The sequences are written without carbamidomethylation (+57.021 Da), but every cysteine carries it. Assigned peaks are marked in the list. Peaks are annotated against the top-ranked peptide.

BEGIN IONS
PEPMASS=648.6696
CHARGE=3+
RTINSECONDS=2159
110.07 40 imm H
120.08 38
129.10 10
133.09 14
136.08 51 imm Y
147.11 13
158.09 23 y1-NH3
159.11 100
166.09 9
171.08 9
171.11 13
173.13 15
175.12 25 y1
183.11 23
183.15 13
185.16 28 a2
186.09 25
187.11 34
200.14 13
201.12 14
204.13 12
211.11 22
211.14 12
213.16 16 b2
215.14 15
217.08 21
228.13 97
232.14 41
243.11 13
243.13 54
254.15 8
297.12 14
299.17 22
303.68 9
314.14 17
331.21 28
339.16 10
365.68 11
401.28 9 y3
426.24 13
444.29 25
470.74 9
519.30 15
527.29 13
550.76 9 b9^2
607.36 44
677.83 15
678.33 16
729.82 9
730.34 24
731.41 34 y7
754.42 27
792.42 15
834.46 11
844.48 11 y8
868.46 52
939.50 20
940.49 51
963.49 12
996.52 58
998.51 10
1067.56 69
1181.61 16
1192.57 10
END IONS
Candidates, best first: {"IVEHYGYTHLSAGDLLR": "tentative, 60%"}
Neutral mass: 1942.987 Da

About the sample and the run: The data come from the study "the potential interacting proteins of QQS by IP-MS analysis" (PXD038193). Species of origin: Arabidopsis thaliana. Recorded for this sample: material: anthers; time: flower stage 12-15; genotype: wild type; extract: anti-FLAG immunoprecipitation. The enzyme used for digestion was trypsin. The mass spectrometer used was LTQ, with HCD as the fragmentation method.